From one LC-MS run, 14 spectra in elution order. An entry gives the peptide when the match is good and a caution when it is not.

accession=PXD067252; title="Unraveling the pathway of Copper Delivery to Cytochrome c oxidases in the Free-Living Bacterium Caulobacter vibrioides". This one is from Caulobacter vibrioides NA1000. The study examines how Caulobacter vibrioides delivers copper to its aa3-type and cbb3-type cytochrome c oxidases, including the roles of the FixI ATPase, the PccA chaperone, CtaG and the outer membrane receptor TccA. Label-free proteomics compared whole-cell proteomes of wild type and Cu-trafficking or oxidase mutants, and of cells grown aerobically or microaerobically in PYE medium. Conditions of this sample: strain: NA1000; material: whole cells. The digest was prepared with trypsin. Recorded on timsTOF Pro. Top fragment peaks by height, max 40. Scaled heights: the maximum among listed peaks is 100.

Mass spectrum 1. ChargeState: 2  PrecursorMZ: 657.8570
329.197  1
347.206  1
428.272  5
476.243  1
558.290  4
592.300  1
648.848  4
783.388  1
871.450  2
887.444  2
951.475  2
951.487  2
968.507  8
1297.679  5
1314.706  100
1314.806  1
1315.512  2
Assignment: KAFPAWADRPR
Probability correct: 90%
Could also be: n/a
Mods: none | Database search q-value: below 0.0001
Ion assignments: 329.197 b(3)-H2O | 347.206 b(3) | 428.272 y(3) | 476.243 y(8)-NH3++ | 558.290 y(9)++ | 648.848 precursor-H2O++ | 783.388 y(6)-NH3 | 871.450 y(7) | 887.444 b(8) | 951.475 y(8)-NH3 | 968.507 y(8) | 1314.706 precursor

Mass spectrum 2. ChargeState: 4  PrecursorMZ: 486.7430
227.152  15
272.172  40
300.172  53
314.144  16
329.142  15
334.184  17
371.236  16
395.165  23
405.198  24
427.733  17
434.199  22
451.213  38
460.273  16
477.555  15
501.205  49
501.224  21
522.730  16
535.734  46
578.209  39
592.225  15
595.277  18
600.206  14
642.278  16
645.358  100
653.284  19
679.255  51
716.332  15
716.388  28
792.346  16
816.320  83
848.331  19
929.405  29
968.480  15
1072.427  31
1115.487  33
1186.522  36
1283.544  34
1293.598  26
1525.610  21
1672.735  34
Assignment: IWITHGHMDHAGGAAELK
Probability correct: 90%
Could also be: n/a
Mods: none | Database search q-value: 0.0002
Ion assignments: 272.172 a(2) | 300.172 b(2) | 371.236 y(3)-H2O | 460.273 y(4) | 477.555 y(14)+++ | 645.358 y(7) | 716.388 y(8) | 968.480 y(10) | 1293.598 y(13)

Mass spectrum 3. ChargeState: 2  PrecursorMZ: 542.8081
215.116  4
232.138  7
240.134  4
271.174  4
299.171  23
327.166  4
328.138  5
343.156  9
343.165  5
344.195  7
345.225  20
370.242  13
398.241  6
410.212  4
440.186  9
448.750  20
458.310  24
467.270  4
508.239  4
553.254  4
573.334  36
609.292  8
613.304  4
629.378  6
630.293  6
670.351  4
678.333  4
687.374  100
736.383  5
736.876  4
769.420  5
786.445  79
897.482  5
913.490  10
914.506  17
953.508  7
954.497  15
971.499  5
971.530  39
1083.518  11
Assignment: LGQVNDLIGR
Probability correct: 99%
Could also be: n/a
Mods: none | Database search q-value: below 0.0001
Ion assignments: 215.116 y(2)-NH3 | 232.138 y(2) | 271.174 a(3) | 299.171 b(3) | 344.195 y(6)++ | 345.225 y(3) | 370.242 a(4) | 398.241 b(4) | 448.750 y(8)-H2O++ | 458.310 y(4) | 573.334 y(5) | 609.292 b(6)-H2O | 670.351 y(6)-NH3 | 687.374 y(6) | 769.420 y(7)-NH3 | 786.445 y(7) | 897.482 y(8)-NH3 | 914.506 y(8) | 953.508 y(9)-H2O | 954.497 y(9)-NH3 | 971.530 y(9)

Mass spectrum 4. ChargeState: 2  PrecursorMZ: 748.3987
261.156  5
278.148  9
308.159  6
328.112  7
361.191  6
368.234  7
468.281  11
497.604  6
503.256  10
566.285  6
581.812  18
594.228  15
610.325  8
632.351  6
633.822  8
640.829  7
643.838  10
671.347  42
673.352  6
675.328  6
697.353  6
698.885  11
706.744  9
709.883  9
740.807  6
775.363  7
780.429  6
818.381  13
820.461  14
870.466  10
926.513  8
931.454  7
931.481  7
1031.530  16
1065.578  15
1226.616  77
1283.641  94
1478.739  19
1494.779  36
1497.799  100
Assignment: LVGPPTLM[+15.9949]PAQAER
Probability correct: 90%
Could also be: n/a
Mods: oxidation on M8 | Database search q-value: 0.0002
Ion assignments: 503.256 y(4) | 671.347 y(6) | 818.381 y(7) | 1226.616 y(11) | 1283.641 y(12)

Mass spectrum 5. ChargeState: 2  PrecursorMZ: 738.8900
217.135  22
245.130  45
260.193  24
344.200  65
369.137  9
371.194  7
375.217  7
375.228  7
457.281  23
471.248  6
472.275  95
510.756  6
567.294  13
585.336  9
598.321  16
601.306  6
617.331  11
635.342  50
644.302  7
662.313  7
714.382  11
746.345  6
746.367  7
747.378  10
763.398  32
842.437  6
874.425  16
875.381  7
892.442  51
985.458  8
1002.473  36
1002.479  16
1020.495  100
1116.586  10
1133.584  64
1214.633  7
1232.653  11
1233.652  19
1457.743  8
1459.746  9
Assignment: LMVIQEQYPDLK
Probability correct: 99%
Could also be: n/a
Mods: none | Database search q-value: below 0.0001
Ion assignments: 217.135 a(2) | 245.130 b(2) | 260.193 y(2) | 344.200 b(3) | 371.194 int IQE | 375.228 y(3) | 457.281 b(4) | 472.275 y(4) | 510.756 y(8)++ | 567.294 y(9)++ | 585.336 b(5) | 617.331 y(5)-H2O | 635.342 y(5) | 714.382 b(6) | 746.367 y(6)-NH3 | 763.398 y(6) | 842.437 b(7) | 874.425 y(7)-H2O | 892.442 y(7) | 1002.479 y(8)-H2O | 1020.495 y(8) | 1133.584 y(9) | 1214.633 y(10)-H2O | 1232.653 y(10)

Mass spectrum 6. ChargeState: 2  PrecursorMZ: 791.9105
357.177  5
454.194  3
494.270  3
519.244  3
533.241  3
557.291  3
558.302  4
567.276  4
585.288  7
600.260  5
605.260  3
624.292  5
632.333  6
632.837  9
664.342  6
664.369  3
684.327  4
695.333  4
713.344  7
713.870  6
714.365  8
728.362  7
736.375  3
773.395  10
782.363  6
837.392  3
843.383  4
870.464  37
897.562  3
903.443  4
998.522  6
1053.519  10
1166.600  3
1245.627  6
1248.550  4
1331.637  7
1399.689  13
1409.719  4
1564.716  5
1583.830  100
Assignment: GGLEDLQPGDDVLVR
Probability correct: 60%
Could also be: n/a
Ion assignments: 357.177 b(4) | 454.194 b(5)-H2O | 557.291 a(6) | 567.276 b(6)-H2O | 585.288 b(6) | 695.333 b(7)-H2O | 713.344 b(7) | 870.464 y(8) | 998.522 y(9)

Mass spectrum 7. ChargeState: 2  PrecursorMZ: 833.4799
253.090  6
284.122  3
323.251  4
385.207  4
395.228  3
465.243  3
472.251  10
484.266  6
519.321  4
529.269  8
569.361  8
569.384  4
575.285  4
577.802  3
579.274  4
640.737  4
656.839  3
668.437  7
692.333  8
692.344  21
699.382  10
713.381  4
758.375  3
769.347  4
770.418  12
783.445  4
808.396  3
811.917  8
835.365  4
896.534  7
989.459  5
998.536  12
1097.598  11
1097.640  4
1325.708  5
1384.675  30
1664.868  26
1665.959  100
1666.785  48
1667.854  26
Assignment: IKVEVVDIAGLGPAER
Probability correct: 90%
Could also be: n/a
Mods: none | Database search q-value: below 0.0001
Ion assignments: 323.251 b(3)-H2O | 472.251 y(4) | 529.269 y(5) | 569.361 b(5) | 668.437 b(6) | 699.382 y(7) | 770.418 y(8) | 896.534 b(8) | 998.536 y(10) | 1097.598 y(11) | 1325.708 y(13) | 1665.959 precursor

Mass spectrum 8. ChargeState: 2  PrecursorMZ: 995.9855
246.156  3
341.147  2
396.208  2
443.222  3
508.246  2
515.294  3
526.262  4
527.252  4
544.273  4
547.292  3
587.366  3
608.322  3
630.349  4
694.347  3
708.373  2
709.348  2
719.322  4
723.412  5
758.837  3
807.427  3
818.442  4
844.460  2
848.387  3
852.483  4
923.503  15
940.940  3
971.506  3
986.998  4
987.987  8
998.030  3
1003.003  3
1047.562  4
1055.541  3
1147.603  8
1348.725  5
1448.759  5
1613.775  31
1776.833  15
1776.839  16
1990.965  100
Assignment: LTYPEDFAMAEHLAGVAR
Probability correct: 90%
Could also be: n/a
Mods: none | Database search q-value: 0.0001
Ion assignments: 246.156 y(2) | 694.347 y(13)++ | 719.322 b(6) | 723.412 y(7) | 848.387 b(7)-H2O | 852.483 y(8) | 923.503 y(9) | 986.998 precursor-H2O++ | 1613.775 y(15) | 1776.839 y(16) | 1990.965 precursor
Another precursor seems to contribute: NQTVTVTVTEVTSGGIEVR, charge 2, m/z 995.53; its peaks: 443.222 b(4) | 544.273 b(5) | 818.442 y(8) | 1147.603 y(11)

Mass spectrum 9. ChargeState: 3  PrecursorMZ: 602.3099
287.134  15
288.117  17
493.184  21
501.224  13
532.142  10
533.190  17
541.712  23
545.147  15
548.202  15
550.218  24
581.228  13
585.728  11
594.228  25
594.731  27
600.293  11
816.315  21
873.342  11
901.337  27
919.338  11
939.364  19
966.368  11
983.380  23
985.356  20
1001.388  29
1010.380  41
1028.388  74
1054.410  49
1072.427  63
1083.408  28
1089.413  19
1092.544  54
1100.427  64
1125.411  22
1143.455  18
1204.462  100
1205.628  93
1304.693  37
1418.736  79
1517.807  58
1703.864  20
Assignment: TGEVNVLGVFDDRLDR
Probability correct: 90%
Could also be: n/a
Mods: none | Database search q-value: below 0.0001
Ion assignments: 288.117 b(3) | 501.224 b(5) | 600.293 b(6) | 1092.544 y(9) | 1205.628 y(10) | 1304.693 y(11) | 1418.736 y(12) | 1517.807 y(13) | 1703.864 y(15)

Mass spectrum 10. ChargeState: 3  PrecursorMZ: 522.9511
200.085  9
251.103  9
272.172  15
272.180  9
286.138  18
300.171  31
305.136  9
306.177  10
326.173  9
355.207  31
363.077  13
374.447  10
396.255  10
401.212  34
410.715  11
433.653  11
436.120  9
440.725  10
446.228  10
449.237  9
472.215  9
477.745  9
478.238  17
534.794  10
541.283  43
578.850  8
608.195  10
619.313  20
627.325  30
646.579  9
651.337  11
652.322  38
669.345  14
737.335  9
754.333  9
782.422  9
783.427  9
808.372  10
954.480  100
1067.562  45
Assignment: VTLWIGDLQWHAK
Probability correct: 99%
Could also be: n/a
Mods: none | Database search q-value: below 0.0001
Ion assignments: 286.138 int IGD | 300.171 int LW | 355.207 y(3) | 440.725 y(7)-NH3++ | 449.237 y(7)++ | 472.215 int WIGD | 477.745 y(8)++ | 541.283 y(4) | 627.325 y(10)++ | 652.322 y(5)-NH3 | 669.345 y(5) | 782.422 y(6) | 783.427 y(6) isotope | 954.480 y(8) | 1067.562 y(9)

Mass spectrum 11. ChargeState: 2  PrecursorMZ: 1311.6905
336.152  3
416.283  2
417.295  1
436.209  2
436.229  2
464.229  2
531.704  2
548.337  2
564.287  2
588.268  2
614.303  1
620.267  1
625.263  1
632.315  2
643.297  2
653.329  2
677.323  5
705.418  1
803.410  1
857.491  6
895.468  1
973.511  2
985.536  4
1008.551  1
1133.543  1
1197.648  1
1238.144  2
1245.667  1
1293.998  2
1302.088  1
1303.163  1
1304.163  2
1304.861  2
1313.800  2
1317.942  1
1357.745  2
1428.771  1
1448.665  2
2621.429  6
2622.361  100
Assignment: QTAYVNPYTGAVLGTTQPGGVMGVIK
Probability correct: 60%
Could also be: n/a
Ion assignments: 416.283 y(4) | 677.323 b(6) | 857.491 y(9) | 973.511 y(20)++ | 985.536 y(10) | 1303.163 precursor-NH3++ | 1357.745 y(14)

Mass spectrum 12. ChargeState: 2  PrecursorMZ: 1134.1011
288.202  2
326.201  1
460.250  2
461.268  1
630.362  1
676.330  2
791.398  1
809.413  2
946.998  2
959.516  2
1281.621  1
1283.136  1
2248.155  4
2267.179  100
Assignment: FGAVGVVDNAGHLAGLITDGDLR
Probability correct: 90%
Could also be: n/a
Mods: none | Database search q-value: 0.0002
Ion assignments: 288.202 y(2) | 460.250 y(4) | 630.362 b(7) | 676.330 y(6) | 946.998 y(19)++ | 959.516 y(9) | 2267.179 precursor

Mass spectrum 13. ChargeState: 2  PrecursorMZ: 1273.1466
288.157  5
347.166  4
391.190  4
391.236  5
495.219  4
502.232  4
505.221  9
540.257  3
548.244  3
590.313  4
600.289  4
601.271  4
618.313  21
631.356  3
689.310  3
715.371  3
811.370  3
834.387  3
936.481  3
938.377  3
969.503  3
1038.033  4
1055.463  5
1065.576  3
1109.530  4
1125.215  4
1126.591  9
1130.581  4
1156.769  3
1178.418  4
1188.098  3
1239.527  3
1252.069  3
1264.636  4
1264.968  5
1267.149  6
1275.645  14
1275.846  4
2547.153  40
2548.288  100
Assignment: SSSDKIPSLFGDDDALAPVPAAPFK
Probability correct: 60%
Could also be: n/a
Ion assignments: 391.236 y(3) | 505.221 b(5) | 590.313 y(12)-NH3++ | 600.289 b(6)-H2O | 601.271 b(6)-NH3 | 618.313 b(6) | 715.371 b(7) | 1264.636 precursor-NH3++

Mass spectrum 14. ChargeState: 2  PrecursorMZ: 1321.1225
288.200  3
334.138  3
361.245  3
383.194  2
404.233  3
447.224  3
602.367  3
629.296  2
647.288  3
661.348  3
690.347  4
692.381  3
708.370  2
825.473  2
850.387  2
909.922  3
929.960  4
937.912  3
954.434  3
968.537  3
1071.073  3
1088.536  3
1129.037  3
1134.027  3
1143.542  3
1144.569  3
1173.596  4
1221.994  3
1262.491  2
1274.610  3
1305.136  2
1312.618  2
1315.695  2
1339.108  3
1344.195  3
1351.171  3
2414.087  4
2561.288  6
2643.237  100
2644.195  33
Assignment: GAVFYGLDMEGVQMQGAQLDGADLR
Probability correct: 90%
Could also be: n/a
Mods: none | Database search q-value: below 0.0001
Ion assignments: 288.200 y(2) | 708.370 b(7) | 909.922 y(17)++ | 954.434 b(9) | 1134.027 y(21)++ | 1274.610 y(12) | 1312.618 precursor-NH3++ | 2414.087 y(22)